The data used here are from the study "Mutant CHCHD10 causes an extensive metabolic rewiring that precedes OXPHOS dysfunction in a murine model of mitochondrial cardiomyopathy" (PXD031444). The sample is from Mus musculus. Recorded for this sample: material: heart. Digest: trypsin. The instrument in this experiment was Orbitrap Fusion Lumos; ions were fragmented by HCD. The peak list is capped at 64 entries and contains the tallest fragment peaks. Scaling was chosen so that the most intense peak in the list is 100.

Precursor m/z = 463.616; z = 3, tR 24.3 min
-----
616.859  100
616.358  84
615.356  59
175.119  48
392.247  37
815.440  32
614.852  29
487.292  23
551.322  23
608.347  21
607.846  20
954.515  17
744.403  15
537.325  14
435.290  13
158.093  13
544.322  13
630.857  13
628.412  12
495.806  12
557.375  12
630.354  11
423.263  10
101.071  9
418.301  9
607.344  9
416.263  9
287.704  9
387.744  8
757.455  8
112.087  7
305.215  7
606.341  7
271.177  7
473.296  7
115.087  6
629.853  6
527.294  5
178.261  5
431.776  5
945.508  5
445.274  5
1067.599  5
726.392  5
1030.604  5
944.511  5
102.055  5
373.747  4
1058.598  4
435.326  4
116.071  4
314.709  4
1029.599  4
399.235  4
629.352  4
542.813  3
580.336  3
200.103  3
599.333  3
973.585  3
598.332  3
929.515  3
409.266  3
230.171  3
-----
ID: (+304.21)-LRAEAQQLR, probability 99%
Mods: a TMTpro tag on the N-terminus
Calculated monoisotopic mass: 1387.8220 Da
Explained intensity: 46%
Cleavages seen: 8 of 8
Protein match: Hsp90 co-chaperone Cdc37 (Cdc37, Q61081)
Position in protein: 85-93
Protein's organism: Mus musculus
Measured neutral mass: 1387.826 Da
Fragment annotation:
-----
616.859  100 unassigned
616.358  84 unassigned
615.356  59 y5
175.119  48 y1
392.247  37 unassigned
815.440  32 y7
614.852  29 unassigned
487.292  23 b6 2+
551.322  23 b7 2+
608.347  21 unassigned
607.846  20 unassigned
954.515  17 y8-NH3
744.403  15 y6
537.325  14 unassigned
435.290  13 unassigned
158.093  13 y1-NH3
544.322  13 y4
630.857  13 unassigned
628.412  12 b3-NH3
495.806  12 unassigned
557.375  12 b2-NH3
630.354  11 unassigned
423.263  10 b5 2+
101.071  9 imm Q
418.301  9 b1
607.344  9 unassigned
416.263  9 y3
287.704  9 b2 2+
387.744  8 b4 2+
757.455  8 b4-NH3
112.087  7 imm R-NH3
305.215  7 cleaved tag
606.341  7 unassigned
271.177  7 y2-NH3
473.296  7 unassigned
115.087  6 unassigned
629.853  6 unassigned
527.294  5 y4-NH3
178.261  5 unassigned
431.776  5 unassigned
945.508  5 unassigned
445.274  5 unassigned
1067.599  5 unassigned
726.392  5 y6-H2O
1030.604  5 unassigned
944.511  5 unassigned
102.055  5 imm E
373.747  4 unassigned
1058.598  4 unassigned
435.326  4 unassigned
116.071  4 unassigned
314.709  4 b3-NH3 2+
1029.599  4 unassigned
399.235  4 y3-NH3
629.352  4 unassigned
542.813  3 b7-NH3 2+
580.336  3 unassigned
200.103  3 internal-AQ
599.333  3 unassigned
973.585  3 b6
598.332  3 y5-NH3
929.515  3 unassigned
409.266  3 unassigned
230.171  3 unassigned
-----